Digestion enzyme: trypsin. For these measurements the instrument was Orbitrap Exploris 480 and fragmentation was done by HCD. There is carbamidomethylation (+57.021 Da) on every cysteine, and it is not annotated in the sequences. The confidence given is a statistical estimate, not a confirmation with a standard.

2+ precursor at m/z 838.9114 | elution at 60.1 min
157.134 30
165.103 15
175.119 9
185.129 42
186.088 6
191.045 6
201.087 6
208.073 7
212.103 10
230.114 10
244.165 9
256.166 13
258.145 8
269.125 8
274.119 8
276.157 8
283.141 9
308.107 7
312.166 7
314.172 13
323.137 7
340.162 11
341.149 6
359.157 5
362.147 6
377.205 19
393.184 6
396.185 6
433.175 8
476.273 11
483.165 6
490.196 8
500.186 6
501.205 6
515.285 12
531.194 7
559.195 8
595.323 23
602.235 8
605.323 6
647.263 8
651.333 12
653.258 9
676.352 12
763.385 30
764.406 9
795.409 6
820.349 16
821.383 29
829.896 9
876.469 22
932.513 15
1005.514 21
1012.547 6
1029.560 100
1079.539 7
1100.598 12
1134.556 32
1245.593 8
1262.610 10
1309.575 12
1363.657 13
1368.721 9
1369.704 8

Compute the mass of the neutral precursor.
Computed: 1675.808 Da. Method: (m/z − 1.00728) × 2.

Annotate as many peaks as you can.
276.157 y2 +EK | 377.205 y3 +T | 476.273 y4 +V | 676.352 y6 +AE | 763.385 y7 +S | 876.469 y8 +L | 1005.514 y9 +E | 1134.556 y10 +E | 1262.610 y11 +Q | 1363.657 y12 +T | 185.129 b2 +LA | 314.172 b3 +E | 258.145 y2-H2O | 1245.593 y11-NH3 | 157.134 a2 | 341.149 int. ETQ-H2O | 359.157 int. ETQ

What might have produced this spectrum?
LAETQEELSAEVTEK
Match probability: 90%
Next best: -

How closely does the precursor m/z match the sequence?
The m/z should be 838.9149 in theory, so the error is -4.2 ppm.